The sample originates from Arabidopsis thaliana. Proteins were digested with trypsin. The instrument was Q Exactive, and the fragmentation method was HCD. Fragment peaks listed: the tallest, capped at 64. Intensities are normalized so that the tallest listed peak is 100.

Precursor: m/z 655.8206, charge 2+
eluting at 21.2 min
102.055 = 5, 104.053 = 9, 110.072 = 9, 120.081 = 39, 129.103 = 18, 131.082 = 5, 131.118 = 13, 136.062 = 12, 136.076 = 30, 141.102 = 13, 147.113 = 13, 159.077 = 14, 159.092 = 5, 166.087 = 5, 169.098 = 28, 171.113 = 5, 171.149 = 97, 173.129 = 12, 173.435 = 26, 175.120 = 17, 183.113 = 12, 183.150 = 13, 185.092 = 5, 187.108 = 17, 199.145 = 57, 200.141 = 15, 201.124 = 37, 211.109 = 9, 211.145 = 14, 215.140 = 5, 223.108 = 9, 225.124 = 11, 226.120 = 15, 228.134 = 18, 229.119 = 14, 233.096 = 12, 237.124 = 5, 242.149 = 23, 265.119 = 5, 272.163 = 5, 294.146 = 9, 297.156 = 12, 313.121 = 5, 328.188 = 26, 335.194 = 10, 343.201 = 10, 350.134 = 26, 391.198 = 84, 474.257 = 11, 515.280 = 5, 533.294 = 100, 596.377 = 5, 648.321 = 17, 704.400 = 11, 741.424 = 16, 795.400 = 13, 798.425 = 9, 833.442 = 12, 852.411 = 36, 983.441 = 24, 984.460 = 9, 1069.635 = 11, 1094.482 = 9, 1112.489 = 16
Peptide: VVEMGFDPTTSK (99%)
PTMs: none
Share of listed intensity explained: 48%
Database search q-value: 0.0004
Neutral mass: 1309.627 Da
Order not fixed by the main ion series: P8-T9, T10-S11
Fragment matches: imm(E) 102.055, imm(M) 104.053, imm(F) 120.081, y1-H2O+ 129.103, y1+ 147.113, a2+ 171.149, b2+ 199.145, VE-CO internal 201.124, VE-H2O internal 211.109, VE internal 229.119, b3+ 328.188, y3+ 335.194, y5-H2O+ 515.280, y5+ 533.294, y6+ 648.321, y7+ 795.400, y8+ 852.411, y9+ 983.441, y10-H2O+ 1094.482, y10+ 1112.489